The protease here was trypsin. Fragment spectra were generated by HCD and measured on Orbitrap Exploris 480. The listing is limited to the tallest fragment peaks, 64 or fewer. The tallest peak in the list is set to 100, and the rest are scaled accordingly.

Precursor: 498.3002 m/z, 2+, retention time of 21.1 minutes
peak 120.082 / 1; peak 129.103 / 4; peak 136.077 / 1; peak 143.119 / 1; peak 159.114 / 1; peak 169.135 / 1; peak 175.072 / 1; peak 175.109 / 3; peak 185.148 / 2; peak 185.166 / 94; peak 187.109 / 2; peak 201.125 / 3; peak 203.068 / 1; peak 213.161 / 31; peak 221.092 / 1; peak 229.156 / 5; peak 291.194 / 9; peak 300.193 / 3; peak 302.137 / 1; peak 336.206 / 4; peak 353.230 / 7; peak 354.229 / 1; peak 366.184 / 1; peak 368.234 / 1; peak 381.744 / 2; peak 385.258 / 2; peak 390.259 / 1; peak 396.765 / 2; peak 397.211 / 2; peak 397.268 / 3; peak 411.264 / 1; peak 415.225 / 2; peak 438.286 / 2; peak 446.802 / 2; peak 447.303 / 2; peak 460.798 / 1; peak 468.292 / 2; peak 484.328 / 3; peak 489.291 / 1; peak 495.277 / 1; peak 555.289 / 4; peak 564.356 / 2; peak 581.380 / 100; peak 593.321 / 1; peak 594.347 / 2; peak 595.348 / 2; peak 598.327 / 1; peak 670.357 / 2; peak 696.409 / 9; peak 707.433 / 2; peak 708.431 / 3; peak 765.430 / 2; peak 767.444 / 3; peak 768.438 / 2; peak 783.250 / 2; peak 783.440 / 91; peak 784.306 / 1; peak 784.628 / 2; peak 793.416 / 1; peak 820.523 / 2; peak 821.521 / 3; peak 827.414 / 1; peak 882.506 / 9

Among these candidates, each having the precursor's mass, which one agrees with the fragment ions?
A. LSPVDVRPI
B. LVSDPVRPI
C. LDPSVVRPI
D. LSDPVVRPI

It's B: LVSDPVRPI.

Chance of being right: 99%
Matched peaks:
m/z 159.114: int. VS-CO
m/z 175.072: int. SD-CO
m/z 185.166: a2
m/z 187.109: int. VS
m/z 203.068: int. SD
m/z 213.161: b2
m/z 229.156: y2
m/z 291.194: y5^2
m/z 300.193: b3
m/z 302.137: int. VSD
m/z 353.230: int. PVR
m/z 368.234: y3-NH3
m/z 385.258: y3
m/z 397.211: b4-H2O
m/z 415.225: b4
m/z 484.328: y4
m/z 489.291: precursor-H2O^2
m/z 564.356: y5-NH3
m/z 581.380: y5
m/z 696.409: y6
m/z 765.430: y7-H2O
m/z 767.444: b7
m/z 783.440: y7
m/z 882.506: y8